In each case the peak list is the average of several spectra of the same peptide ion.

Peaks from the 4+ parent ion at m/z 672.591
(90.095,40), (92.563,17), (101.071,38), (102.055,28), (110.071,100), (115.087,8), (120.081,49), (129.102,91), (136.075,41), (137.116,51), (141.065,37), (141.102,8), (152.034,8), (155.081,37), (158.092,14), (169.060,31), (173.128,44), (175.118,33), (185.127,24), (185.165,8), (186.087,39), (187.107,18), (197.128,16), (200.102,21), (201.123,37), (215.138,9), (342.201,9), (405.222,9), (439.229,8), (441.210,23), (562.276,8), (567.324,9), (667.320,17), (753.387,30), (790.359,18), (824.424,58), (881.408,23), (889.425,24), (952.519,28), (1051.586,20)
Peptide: ANPGIHFDVDLEAQEVKAGEKTYR
Match confidence: probable, 90%
Modifications: none
Bonds covered: 8 of 23
Identified fragments: y1 at 175.118 | y3 at 439.229 | y4 at 567.324 | y6 at 753.387 | y7 at 824.424 | y8 at 952.519 | y9 at 1051.586 | b2 at 186.087 | b2-NH3 at 169.060 | a2 at 158.092 | internal PG at 155.081 | internal AQ at 200.102 | internal PGIH at 405.222 | internal PGIHFD at 667.320 | imm(Q) at 101.071 | imm(E) at 102.055 | imm(H) at 110.071 | imm(F) at 120.081 | imm(Y) at 136.075

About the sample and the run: Sample from Escherichia coli. Fragmentation mode: HCD.